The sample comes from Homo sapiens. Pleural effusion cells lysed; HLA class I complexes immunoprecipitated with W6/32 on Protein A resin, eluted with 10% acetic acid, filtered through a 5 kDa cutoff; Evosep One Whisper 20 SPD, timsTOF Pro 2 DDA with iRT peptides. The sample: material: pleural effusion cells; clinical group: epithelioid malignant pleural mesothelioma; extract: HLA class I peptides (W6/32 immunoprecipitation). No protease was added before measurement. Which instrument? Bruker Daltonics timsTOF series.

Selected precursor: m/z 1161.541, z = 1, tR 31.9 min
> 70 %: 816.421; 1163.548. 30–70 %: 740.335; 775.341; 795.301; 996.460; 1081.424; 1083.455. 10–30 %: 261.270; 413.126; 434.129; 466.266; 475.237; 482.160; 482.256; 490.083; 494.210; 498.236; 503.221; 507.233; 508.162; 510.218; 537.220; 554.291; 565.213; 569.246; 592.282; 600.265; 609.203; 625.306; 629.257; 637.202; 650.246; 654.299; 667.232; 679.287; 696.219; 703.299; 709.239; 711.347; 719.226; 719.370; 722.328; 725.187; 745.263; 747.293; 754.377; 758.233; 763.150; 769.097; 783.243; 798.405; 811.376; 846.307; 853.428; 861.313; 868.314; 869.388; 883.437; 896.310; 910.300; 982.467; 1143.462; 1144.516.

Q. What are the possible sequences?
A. EESPPLSANAF (0.99)

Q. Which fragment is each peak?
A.
m/z 719.370: y7
m/z 722.328: b7-H2O
m/z 740.335: b7
m/z 798.405: y8-H2O
m/z 811.376: b8
m/z 816.421: y8
m/z 996.460: b10
m/z 1144.516: p-NH3